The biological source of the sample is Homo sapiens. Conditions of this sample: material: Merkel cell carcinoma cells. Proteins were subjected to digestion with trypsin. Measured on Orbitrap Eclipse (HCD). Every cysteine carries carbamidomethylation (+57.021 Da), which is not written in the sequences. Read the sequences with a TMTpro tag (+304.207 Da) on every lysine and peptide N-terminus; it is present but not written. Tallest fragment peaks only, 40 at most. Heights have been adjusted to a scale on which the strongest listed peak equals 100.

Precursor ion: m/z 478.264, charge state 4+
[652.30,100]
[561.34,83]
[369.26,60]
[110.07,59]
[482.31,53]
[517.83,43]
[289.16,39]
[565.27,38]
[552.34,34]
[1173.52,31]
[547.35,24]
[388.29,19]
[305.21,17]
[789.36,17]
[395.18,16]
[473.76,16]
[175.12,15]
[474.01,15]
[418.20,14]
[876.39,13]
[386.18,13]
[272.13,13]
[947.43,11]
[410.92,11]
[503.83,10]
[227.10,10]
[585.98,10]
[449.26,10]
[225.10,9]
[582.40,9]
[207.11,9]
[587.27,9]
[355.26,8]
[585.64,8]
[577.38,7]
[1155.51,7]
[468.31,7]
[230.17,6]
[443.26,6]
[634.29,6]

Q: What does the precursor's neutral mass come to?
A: Neutral mass = 4 × (m/z − 1.00728) = 1909.027 Da.

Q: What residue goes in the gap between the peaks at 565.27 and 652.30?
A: The peaks are 87.03 apart, matching serine (S) with residue mass 87.03.

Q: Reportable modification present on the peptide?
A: None.

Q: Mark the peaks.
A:
110.07 immonium H
175.12 y1
225.10 int SH
227.10 int PE
272.13 y2-NH3
289.16 y2
305.21 tag ion
369.26 b1++
386.18 y6-H2O++
395.18 y6++
418.20 y3
449.26 b7+++
473.76 prec-H2O++++
474.01 prec-NH3++++
482.31 b3++
517.83 b4++
552.34 b5-H2O++
561.34 b5++
565.27 y4
587.27 y10++
634.29 y5-H2O
652.30 y5
789.36 y6
876.39 y7
947.43 y8
1155.51 y10-H2O
1173.52 y10

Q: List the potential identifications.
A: KPEASHSFENR
Match confidence: secure